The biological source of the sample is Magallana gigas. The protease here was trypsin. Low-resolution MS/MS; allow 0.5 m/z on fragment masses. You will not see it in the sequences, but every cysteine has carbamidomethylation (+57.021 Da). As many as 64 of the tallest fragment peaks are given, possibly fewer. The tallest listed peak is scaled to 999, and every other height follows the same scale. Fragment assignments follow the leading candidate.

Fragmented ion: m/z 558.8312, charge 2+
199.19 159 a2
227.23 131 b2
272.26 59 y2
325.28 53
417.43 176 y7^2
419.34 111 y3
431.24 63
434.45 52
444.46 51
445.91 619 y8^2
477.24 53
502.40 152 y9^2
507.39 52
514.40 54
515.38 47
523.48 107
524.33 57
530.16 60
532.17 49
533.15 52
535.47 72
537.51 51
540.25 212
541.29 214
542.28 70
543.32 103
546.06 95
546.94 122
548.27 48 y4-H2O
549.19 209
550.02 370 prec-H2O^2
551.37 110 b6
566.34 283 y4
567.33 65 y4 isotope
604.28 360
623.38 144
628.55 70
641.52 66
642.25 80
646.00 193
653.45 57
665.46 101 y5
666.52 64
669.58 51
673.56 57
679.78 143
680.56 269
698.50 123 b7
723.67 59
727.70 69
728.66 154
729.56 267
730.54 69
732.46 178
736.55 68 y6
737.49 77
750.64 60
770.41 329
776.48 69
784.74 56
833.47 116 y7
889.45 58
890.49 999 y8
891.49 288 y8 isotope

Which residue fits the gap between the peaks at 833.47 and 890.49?
Taking the difference yields 57.02, in agreement with glycine (G), residue mass 57.02.

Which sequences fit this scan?
IIGPAVFFPR (prob. 0.99)

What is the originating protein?
NADH dehydrogenase [ubiquinone] 1 alpha subcomplex assembly factor 3 (A0A8W8HVX4), residues 67 to 76.